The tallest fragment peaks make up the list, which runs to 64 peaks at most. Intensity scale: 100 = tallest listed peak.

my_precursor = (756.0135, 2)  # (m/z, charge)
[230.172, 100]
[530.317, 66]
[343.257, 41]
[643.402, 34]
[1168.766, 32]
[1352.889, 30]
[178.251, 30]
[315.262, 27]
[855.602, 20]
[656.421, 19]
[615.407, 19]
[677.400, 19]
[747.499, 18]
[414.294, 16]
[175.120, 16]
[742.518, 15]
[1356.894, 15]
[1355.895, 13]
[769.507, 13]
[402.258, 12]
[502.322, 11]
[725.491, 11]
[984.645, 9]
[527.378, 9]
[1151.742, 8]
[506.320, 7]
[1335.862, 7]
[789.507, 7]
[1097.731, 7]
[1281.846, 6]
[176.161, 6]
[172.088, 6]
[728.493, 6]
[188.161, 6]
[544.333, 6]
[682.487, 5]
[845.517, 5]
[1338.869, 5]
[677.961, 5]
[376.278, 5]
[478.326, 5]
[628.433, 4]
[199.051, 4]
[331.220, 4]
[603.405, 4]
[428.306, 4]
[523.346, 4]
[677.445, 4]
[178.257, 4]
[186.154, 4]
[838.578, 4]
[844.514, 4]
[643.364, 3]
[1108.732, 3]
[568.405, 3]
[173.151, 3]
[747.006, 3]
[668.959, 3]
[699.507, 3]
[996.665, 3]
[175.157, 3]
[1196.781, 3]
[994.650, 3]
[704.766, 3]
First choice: [+229.1629]-IALELPLK[+229.1629]R - 99%
Modifications: a TMT 6/10/11-plex tag on the N-terminus and a TMT 6/10/11-plex tag on K8; Chemical formula: C65[13C]8H129N15[15N]2O16; Error: +7.4 ppm; Matched intensity: 49%; Backbone bonds with an ion: 6 of 8; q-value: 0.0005; Protein: Lysine--tRNA ligase (lysS, B8FZE8); Protein's organism: Desulfitobacterium hafniense; Measured neutral mass: 1510.012 Da; Order taken from the database: P6-K8
Identified fragments: y1 at 175.12, y4 at 742.52, y5 at 855.60, y5²⁺ at 428.31, y6 at 984.65, y7 at 1097.73, y8 at 1168.77, b1 at 343.26, b2 at 414.29, b3 at 527.38, b4 at 656.42, b5 at 769.51, b8²⁺ at 668.96, y3-NH3 at 628.43, y4-NH3 at 725.49, y5-NH3 at 838.58, y8-NH3 at 1151.74, a1 at 315.26, prec-H2O²⁺ at 747.01, prec-NH3²⁺ at 747.50, int. PLK[+229.1629] at 568.41, intact tag at 230.17

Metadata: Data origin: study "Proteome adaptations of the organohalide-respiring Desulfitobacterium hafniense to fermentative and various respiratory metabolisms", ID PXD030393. This one is from Desulfitobacterium hafniense DCB-2. Sample details: strain: DCB-2; material: cells; extract: OFF-Gel peptide fraction; fraction: 12. Proteins were cut into peptides with trypsin. Data were collected with HCD fragmentation on Orbitrap Fusion Lumos.